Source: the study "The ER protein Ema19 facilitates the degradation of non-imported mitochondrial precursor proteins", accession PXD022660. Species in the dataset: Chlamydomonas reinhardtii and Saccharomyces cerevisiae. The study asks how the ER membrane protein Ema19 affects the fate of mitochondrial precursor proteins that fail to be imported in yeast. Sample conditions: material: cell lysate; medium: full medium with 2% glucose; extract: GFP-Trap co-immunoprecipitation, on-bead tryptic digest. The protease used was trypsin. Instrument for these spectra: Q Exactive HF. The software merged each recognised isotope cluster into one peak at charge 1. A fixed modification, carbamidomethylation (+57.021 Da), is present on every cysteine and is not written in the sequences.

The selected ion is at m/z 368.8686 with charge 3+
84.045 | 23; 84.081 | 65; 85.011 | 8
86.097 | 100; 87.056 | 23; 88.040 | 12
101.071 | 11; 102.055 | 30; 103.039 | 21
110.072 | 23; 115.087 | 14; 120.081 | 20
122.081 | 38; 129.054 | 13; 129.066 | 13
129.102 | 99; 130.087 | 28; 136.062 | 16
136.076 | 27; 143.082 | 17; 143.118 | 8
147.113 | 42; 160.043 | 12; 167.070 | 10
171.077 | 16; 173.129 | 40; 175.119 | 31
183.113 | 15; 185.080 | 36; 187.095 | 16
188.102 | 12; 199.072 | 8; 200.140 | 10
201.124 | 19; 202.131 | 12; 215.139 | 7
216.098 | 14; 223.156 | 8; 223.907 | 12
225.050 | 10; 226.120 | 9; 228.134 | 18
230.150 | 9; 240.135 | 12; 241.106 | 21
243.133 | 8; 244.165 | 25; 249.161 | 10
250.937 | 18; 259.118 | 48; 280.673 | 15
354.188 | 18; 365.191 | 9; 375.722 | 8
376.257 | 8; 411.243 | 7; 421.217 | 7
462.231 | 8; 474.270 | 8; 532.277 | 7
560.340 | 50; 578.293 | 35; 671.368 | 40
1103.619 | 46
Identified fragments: Imm-E-H2O 84.05, Imm-K-NH3 84.08, Imm-L/I 86.10, a1+ 87.06, Imm-E 102.06, y1-H2O+ 129.10, y1-NH3+ 130.09, y1+ 147.11, a2+ 188.10, b2-NH3+ 199.07, b2+ 216.10, y5++ 280.67, y3+ 376.26, y5+ 560.34, y6-H2O+ 671.37
Candidate: NTSLEPSTKK (very likely)
PTMs: none
Formula: C46H81N13O18
Intensity explained: 40%
Bonds covered: 4 of 9
Protein: rRNA biogenesis protein RRP5 (RRP5, Q05022)
Species: Saccharomyces cerevisiae
Residues the ladder does not order: N1-T2, S3-E5, P6-S7, T8-K9